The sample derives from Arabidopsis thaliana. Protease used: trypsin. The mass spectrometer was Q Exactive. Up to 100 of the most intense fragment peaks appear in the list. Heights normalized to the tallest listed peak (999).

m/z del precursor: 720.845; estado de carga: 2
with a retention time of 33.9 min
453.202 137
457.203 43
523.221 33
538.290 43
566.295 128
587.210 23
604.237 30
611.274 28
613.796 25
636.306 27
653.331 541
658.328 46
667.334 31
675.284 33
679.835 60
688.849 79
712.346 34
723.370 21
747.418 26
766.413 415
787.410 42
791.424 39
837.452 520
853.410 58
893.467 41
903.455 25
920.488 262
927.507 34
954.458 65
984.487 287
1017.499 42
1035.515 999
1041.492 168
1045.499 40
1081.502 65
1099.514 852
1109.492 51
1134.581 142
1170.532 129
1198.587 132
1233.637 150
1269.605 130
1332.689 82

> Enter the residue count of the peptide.
The peptide is 13 residues long.

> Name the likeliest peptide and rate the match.
AGNVDM[+15.9949]ALSLYDR
Match confidence: very strong

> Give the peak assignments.
1035.515 -> y9-CH4SO | 1099.514 -> y9 | 653.331 -> y5 | 837.452 -> y7 | 766.413 -> y6 | 984.487 -> y8 | 920.488 -> y8-CH4SO | 1134.581 -> y10-CH4SO | 453.202 -> y3 | 1198.587 -> y10 | 566.295 -> y4 | 688.849 -> precursor-CH4SO++ | 1081.502 -> y9-H2O | 457.203 -> b5 | 675.284 -> b7 | 604.237 -> b6 | 636.306 -> y5-NH3 | 587.210 -> b6-NH3

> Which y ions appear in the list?
y3, y4, y5, y6, y7, y8, y9 and y10.

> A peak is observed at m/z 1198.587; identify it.
The annotation at m/z 1198.587 is y10, which stands for the last 10 residues (VDMALSLYDR), charge 1+.

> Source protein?
Pentatricopeptide repeat-containing protein At4g16390, chloroplastic (P67, Q8GWE0), residues 258 to 270; number of other genes with the same peptide: 2.